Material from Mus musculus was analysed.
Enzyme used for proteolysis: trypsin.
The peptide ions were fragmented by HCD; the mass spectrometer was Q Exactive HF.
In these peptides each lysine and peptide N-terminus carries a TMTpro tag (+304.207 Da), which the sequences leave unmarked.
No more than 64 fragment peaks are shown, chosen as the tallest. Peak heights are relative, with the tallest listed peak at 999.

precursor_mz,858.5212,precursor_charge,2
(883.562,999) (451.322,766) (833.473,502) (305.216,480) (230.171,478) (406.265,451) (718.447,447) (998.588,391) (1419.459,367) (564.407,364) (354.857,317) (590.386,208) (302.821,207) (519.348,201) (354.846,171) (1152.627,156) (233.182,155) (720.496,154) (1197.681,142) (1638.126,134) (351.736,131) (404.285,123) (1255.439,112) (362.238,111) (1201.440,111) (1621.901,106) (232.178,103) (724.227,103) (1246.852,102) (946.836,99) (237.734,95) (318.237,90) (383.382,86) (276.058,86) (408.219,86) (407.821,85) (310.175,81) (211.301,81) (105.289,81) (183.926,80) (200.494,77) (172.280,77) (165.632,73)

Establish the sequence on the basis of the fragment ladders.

Charge 2+ and m/z 858.5212 put the neutral mass of the precursor at 1715.028 Da.

y ions: C-terminus first, starting mass water plus a proton (19.018):
y1 451.322: +432.304 = K(+304.21)
y2 564.407: +113.085 = L/I
y? 720.496: +156.089 = possibly R, or G + V
y? 883.562: +163.066 = Y
y? 998.588: +115.026 = D
y? 1197.681: +199.093 = possibly A + Q
Beyond the last y ion, up to the whole peptide (MH+): 518.35 = possibly L/I + T, after taking off the terminal +304.21

b series, read from the N-terminus, beginning at a proton (1.007):
b1 406.265: +405.258 = T with the terminal +304.21
b2 519.348: +113.083 = L/I
b3 590.386: +71.038 = A
b4 718.447: +128.061 = Q
b5 833.473: +115.026 = D
b? 1152.627: +319.154 = possibly R + Y
From the last b ion to the whole peptide (MH+, less water): 545.40 = possibly K(+304.21) + L/I

These steps get as far as TLAQDY{156.089}LK, leaving the gaps open. L = Leu or Ile.

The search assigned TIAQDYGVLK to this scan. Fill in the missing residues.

GV weighs 156.090, for the gap of 156.089.
Calculated mass 1715.011 Da; observed 1715.028 Da.

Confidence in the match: 99%
Matched peaks: [(305.216, "whole tag"), (406.265, "b1"), (451.322, "y1"), (519.348, "b2"), (564.407, "y2"), (590.386, "b3"), (718.447, "b4"), (720.496, "y4"), (833.473, "b5"), (883.562, "y5"), (998.588, "y6"), (1152.627, "b8"), (1197.681, "y8")]